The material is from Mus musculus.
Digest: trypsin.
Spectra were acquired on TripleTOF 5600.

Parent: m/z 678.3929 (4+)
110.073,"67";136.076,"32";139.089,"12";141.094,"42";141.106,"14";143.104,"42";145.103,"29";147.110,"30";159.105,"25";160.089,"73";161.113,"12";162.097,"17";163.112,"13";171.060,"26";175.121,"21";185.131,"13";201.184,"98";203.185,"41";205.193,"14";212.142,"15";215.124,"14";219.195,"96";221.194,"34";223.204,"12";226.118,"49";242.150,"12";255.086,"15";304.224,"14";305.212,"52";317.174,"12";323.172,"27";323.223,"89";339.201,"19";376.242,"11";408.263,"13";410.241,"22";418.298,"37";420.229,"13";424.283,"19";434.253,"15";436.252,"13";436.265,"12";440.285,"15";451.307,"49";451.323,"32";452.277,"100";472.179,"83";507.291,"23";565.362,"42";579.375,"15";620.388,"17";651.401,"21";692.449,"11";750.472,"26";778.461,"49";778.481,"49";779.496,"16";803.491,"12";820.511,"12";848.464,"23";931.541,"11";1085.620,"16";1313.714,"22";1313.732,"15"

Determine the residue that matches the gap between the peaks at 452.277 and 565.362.
The gap is 113.085, which matches leucine or isoleucine (L/I), residue mass 113.084.

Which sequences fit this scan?
[iTRAQ8plex]-FINVPPQIALPMHQQLQK[iTRAQ8plex]
Posterior probability: 0.99
Other possibilities: -

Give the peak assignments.
Imm-H = 110.07 | intact tag = 305.21 | PPQ internal = 323.17 | PQI internal = 339.20 | a1 = 424.28 | PPQI internal = 436.25 | y1 = 451.32 | b1 = 452.28 | PPQIA internal = 507.29 | b2 = 565.36 | y2 = 579.38 | a3 = 651.40 | y3 = 692.45 | b4 = 778.48 | y4-NH3 = 803.49 | y4 = 820.51 | y5-NH3 = 931.54 | y6 = 1085.62 | y8 = 1313.73

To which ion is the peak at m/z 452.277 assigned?
m/z 452.277: b1, the first residue (F), charge 1+.

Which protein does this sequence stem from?
BRCA2 and CDKN1A-interacting protein (Bccip, Q9CWI3), residues 186 to 203.